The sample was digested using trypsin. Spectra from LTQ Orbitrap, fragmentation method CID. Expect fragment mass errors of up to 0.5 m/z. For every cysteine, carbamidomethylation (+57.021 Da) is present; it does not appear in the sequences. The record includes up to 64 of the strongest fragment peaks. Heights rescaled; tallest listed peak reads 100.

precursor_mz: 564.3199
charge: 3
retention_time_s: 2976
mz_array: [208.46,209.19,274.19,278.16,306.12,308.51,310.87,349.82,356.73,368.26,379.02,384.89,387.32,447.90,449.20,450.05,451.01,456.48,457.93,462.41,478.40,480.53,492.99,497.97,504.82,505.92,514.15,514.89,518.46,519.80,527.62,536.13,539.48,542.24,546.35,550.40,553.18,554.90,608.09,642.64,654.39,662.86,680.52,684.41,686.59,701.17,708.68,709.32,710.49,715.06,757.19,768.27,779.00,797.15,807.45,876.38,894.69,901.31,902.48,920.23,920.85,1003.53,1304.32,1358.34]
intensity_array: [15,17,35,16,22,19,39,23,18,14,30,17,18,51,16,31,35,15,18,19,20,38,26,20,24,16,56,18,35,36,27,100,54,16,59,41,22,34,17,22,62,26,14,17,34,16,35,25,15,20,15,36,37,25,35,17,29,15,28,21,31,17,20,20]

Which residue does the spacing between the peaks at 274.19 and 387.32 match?
It works out to 113.13, which fits leucine or isoleucine (L/I) (residue mass 113.08).

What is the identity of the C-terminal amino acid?
That is arginine (R).

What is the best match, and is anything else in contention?
1. ASIIEGLISQEYIVR, very high, 99%

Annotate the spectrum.
b5 (514.15), y7²⁺ (447.90), y4 (550.40), y6 (807.45), y2 (274.19), b13²⁺ (709.32), b10-H2O²⁺ (497.97), y3 (387.32), b7 (684.41)

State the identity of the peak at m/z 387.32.
m/z 387.32 is identified as y3, representing the last 3 residues (IVR), charge 1+.

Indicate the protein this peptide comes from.
DNA topoisomerase (Amuc_0898, B2UQJ6), residues 537 to 551.

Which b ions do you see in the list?
b5, b7 and b13.

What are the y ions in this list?
y2, y3, y4, y6 and y7.